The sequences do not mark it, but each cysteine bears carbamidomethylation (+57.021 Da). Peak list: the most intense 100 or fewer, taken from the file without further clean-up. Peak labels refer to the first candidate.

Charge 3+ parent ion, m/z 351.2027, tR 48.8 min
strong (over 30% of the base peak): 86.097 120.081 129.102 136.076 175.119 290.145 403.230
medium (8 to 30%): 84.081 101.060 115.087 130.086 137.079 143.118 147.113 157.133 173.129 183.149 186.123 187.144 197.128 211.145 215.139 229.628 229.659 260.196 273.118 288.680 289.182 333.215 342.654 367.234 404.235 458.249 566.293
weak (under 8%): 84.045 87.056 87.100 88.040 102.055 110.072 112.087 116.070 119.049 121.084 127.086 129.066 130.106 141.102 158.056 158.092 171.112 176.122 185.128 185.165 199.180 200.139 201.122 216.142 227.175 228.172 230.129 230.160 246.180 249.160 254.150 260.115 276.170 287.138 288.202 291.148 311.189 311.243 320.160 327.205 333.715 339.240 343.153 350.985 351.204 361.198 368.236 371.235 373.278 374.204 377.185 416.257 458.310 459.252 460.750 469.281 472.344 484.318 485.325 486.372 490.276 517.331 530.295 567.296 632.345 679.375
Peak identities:
y1 +R 175.119
y2 +D 290.145
y3 +I 403.230
y4 +Y 566.293
y5 +I 679.375
b2 +FK 276.170
y1-17 158.092
y2-17 273.118
b4-17 469.281
b5-17 632.345
p^3 351.204
int(PI-28) 183.149
int(PI) 211.145
int(KPI) 339.240
int(PIY) 374.204
imm K-17 84.081
imm L/I 86.097
imm D 88.040
imm R-17 112.087
imm F 120.081
imm Y 136.076
imm L/I M+1 87.100
imm F M+1 121.084
imm Y M+1 137.079
y1 M+1 176.122
y2 M+1 291.148
y3 M+1 404.235
y4 M+1 567.296
Sequence: FKPIYIDR
Assignment confidence: 0.98
Formula: C51H78N12O12
Theoretical neutral mass: 1050.5862 Da
Error: +0.1 ppm
Bonds covered: 6 of 7

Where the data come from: The digest was prepared with trypsin.